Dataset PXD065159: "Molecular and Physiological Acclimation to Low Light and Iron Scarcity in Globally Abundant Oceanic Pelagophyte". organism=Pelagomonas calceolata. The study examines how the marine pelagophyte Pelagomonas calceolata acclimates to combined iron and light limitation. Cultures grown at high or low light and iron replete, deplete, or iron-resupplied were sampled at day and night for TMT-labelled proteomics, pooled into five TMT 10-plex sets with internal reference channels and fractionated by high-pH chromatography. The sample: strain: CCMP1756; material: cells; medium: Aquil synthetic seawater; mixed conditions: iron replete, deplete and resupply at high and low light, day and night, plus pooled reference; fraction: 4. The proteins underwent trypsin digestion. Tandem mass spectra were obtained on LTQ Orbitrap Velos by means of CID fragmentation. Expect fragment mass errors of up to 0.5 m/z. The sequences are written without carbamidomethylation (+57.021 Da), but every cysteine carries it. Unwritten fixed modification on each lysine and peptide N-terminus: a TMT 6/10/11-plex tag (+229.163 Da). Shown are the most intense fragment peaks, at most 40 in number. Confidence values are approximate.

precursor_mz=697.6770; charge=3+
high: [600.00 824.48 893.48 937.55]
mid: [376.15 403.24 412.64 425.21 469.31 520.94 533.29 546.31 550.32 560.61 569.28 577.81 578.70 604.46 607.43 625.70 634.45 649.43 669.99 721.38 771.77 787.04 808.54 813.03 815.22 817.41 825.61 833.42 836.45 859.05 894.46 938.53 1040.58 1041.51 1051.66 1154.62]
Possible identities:
- TSQMFINFGDNGFLDR (99%)
Chemical formula: C90[13C]4H140N23[15N]O28S
Theoretical neutral mass: 2090.0094 Da
Organism: Pelagomonas calceolata
Precursor neutral mass: 2090.009 Da
Order not fixed by the main ion series: T1-Q3, M4-F5, L14-R16
Peaks accounted for: 600.00 is b8^2, 893.48 is y8, 824.48 is b5, 937.55 is b6, 771.77 is b12^2, 546.31 is b3, 577.81 is y10^2, 894.46 is y8 isotope, 607.43 is y5, 403.24 is y3, 1154.62 is y10, 533.29 is y4-NH3, 520.94 is y9^2, 1051.66 is b7, 634.45 is y11^2, 721.38 is y6, 825.61 is b5 isotope, 550.32 is y4, 836.45 is y7, 649.43 is a4, 1040.58 is y9, 938.53 is b6 isotope